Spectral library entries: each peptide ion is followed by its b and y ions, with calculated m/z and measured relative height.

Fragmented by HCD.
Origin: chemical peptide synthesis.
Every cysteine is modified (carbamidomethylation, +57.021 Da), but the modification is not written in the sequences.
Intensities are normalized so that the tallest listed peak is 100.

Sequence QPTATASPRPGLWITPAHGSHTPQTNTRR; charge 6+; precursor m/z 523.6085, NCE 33
175.119,22 y1;
226.119,11 b2;
327.166,5 b3;
436.738,19 y7++;
464.568,46 y12+++;
487.262,10 y8++;
488.247,24 y13+++;
520.598,100 y14+++;
554.280,39 y15+++;
555.792,4 y9++;
589.320,8 b12++;
599.308,10 y10++;
627.819,47 y11++;
647.343,4 b19+++;
676.353,7 b20+++;
696.348,24 y12++;
731.867,11 y13++;
780.393,27 y14++;
830.917,7 y15++

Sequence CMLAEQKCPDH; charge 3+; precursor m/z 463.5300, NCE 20
156.077,11 y1;
264.597,3 y4++;
271.104,1 y2;
292.078,19 b2;
328.645,3 y5++;
368.156,7 y3;
392.674,11 y6++;
405.162,9 b3;
431.202,1 b7++;
457.195,9 y7++;
476.200,4 b4;
492.714,41 y8++;
511.217,1 b8++;
528.187,10 y4;
549.256,100 y9++;
605.242,5 b5;
614.776,18 y10++;
617.257,4 b10++;
656.282,5 y5;
733.301,1 b6;
784.341,1 y6;
861.396,1 b7;
913.383,1 y7;
1021.426,1 b8

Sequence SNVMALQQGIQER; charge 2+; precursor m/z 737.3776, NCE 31
175.119,22 y1;
202.082,100 b2;
301.151,67 b3;
304.162,11 y2;
432.220,19 y3;
486.267,3 y8++;
503.228,20 b5;
545.304,7 y4;
602.326,52 y5;
616.312,12 b6;
636.840,7 y11++;
730.384,43 y6;
858.443,73 y7;
872.429,3 b8;
929.451,3 b9;
971.527,79 y8;
1042.564,88 y9;
1173.604,67 y10;
1272.673,11 y11

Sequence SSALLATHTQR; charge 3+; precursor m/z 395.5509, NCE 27
175.071,40 b2;
175.119,8 y1;
246.108,14 b3;
271.146,22 y4++;
303.178,7 y2;
321.670,29 y5++;
357.188,60 y6++;
359.193,1 b4;
404.225,30 y3;
413.730,100 y7++;
470.272,53 y8++;
505.791,48 y9++;
541.284,38 y4;
549.307,16 y10++;
642.332,58 y5;
713.369,90 y6;
826.453,41 y7;
939.537,2 y8

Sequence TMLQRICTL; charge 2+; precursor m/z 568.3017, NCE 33
132.102,9 y1;
233.095,25 b2;
233.150,13 y2;
315.673,1 b5++;
346.180,2 b3;
393.180,3 y3;
630.339,12 b5;
662.365,13 y5;
743.423,6 b6;
790.424,42 y6;
903.508,100 y7;
1004.502,3 b8;
1034.549,6 y8

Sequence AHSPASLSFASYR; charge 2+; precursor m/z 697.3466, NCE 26
175.119,4 y1;
209.103,76 b2;
296.135,63 b3;
496.251,2 y4;
549.783,5 y10++;
593.299,12 y11++;
643.320,3 y5;
661.828,10 y12++;
664.341,2 b7;
730.352,6 y6;
843.436,3 y7;
930.468,5 y8;
1001.505,3 y9;
1098.558,100 y10;
1185.590,73 y11

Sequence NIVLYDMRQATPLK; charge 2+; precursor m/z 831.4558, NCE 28
147.113,26 y1;
228.134,63 b2;
260.197,10 y2;
327.203,66 b3;
357.250,100 y3;
440.287,20 b4;
458.297,17 y4;
472.771,3 y8++;
611.816,3 y10++;
653.335,3 b11++;
657.393,2 y6;
668.358,17 y11++;
717.892,45 y12++;
774.434,6 y13++;
813.494,2 y7;
944.535,30 y8;
1005.519,7 b8;
1059.562,20 y9;
1133.577,2 b9;
1204.614,18 b10;
1222.625,38 y10;
1305.662,78 b11;
1335.709,34 y11;
1434.777,17 y12;
1515.799,11 b13

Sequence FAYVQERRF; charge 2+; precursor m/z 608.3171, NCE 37
166.086,2 y1;
219.113,32 b2;
322.187,5 y2;
382.176,18 b3;
417.733,2 y6++;
478.288,7 y3;
481.245,2 b4;
499.264,5 y7++;
525.778,3 b8++;
534.783,100 y8++;
735.390,3 y5;
738.346,1 b6;
834.458,6 y6;
894.447,3 b7;
997.521,2 y7;
1068.558,2 y8

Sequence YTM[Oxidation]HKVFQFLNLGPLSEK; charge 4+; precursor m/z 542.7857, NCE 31
147.113,22 y1;
265.118,7 b2;
287.166,52 y5++;
315.676,7 y6++;
363.187,49 y3;
400.195,3 b9+++;
462.226,2 b7++;
476.271,28 y4;
526.255,12 b8++;
549.213,2 b4;
573.324,100 y5;
599.789,52 b9++;
630.346,65 y6;
656.331,22 b10++;
677.308,3 b5;
713.353,47 b11++;
743.430,14 y7;
746.414,3 y13++;
798.406,3 b13++;
857.473,14 y8;
923.444,3 b7